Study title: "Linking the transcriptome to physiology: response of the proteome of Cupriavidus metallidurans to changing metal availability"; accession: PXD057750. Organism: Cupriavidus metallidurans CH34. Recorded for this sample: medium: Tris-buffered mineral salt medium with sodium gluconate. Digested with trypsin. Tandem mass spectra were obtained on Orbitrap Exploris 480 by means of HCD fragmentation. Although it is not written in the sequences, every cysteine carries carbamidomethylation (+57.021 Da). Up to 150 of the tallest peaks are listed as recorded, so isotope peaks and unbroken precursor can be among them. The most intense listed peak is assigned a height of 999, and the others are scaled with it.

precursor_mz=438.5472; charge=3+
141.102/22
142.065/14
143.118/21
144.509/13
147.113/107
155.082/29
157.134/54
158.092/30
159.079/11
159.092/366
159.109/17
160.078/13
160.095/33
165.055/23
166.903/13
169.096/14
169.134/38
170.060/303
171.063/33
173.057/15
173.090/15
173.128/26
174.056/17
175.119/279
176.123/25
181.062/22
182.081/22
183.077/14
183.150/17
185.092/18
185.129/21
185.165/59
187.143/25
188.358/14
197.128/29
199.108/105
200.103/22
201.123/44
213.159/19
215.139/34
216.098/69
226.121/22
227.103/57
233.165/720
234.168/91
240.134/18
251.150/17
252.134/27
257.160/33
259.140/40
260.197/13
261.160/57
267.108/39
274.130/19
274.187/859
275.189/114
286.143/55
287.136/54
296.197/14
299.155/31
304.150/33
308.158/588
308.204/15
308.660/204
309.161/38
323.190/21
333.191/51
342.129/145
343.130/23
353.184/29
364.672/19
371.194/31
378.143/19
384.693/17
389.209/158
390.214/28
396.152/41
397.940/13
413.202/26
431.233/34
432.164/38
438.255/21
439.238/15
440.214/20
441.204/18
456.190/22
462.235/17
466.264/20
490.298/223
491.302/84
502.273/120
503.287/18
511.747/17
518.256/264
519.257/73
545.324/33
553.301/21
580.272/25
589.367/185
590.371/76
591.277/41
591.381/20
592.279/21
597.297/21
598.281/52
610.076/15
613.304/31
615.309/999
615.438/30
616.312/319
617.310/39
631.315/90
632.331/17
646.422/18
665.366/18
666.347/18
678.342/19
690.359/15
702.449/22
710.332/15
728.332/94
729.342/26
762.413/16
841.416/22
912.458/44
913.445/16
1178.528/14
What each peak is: y1 (147.113); W immonium (159.092); W immonium M+1 (160.095); y4-H2O++ (287.136); y2 (333.191); y5++ (364.672); b4-NH3 (456.190); y3 (462.235); y4 (591.277); y4 M+1 (592.279); y5-H2O (710.332); y5 (728.332); y5 M+1 (729.342); y6 (841.416); y7 (912.458)
Interpretation: WSQAIHEEWK
Confidence: 0.90
Could also be: none
Molecular formula: C61H84N16O17; Precursor error: -0.2 ppm; Matched intensity: 10%; Bonds covered: 7 of 9; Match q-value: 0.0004; Source protein: Uncharacterized protein (Rmet_2343, Q1LKV6); Residues: 37-46; Taxon: Cupriavidus metallidurans; Measured neutral mass: 1312.620 Da; Order not fixed by the main ion series: W1-Q3